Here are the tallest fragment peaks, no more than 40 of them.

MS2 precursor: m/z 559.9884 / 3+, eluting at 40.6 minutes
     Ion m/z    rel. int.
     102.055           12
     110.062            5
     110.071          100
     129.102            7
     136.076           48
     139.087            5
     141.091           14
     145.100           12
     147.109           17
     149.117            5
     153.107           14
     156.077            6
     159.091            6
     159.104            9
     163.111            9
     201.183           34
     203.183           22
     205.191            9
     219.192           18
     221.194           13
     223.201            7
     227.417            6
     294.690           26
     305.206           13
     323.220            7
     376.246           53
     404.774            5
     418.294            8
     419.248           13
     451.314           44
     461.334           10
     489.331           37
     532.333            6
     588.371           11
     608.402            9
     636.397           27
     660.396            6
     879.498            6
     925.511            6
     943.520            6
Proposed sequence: (itraq8)-ALFYGSFHK(itraq8)
Reliability: 99%
Theoretical neutral mass: 1676.9500 Da
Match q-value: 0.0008
Observed mass: 1676.943 Da
Order not fixed by the main ion series: G5-S6
Annotated peaks: 451.314 y1+; 588.371 y2+; 294.690 y2++; 879.498 y5+; 376.246 b1+; 489.331 b2+; 636.397 b3+; 943.520 b6+; 925.511 b6-H2O+; 461.334 a2+; 608.402 a3+; 110.071 imm H; 136.076 imm Y

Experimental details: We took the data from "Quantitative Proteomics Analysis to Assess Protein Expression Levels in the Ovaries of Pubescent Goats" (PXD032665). The sample analysed here came from Capra hircus. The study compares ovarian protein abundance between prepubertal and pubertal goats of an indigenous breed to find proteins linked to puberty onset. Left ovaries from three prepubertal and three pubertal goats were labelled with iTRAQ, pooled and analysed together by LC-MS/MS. Experimental condition: strain: Anhui white goat; material: ovary; itraq mix: prepubertal and pubertal ovaries. The enzyme used for digestion was trypsin. Acquired on Q Exactive HF.